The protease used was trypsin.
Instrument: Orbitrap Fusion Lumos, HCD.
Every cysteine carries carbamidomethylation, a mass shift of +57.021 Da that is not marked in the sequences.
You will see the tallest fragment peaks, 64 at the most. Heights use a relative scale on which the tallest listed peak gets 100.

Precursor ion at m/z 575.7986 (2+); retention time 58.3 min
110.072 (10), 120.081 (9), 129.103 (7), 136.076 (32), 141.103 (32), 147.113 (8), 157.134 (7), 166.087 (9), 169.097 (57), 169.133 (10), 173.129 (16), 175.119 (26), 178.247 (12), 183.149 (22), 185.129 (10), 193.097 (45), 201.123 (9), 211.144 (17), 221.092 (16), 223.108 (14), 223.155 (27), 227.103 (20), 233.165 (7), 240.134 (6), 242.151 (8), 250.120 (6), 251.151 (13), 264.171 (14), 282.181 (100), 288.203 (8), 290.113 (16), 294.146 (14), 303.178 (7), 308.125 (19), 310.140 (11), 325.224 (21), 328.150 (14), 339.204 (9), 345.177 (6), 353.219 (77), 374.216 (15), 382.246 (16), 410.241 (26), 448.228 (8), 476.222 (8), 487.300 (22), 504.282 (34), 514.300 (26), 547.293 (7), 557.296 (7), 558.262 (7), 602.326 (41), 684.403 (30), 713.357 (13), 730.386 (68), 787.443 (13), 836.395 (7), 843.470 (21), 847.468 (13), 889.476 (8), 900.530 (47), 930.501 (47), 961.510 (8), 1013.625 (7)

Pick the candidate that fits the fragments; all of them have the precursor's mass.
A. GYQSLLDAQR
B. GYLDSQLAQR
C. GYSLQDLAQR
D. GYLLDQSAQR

C, namely GYSLQDLAQR.

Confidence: very strong, 99%
Peak annotations:
mz,ion
136.076,imm. Y
175.119,y1
193.097,a2
221.092,b2
290.113,b3-H2O
303.178,y2
308.125,b3
374.216,y3
487.300,y4
602.326,y5
713.357,y6-NH3
730.386,y6
843.470,y7
930.501,y8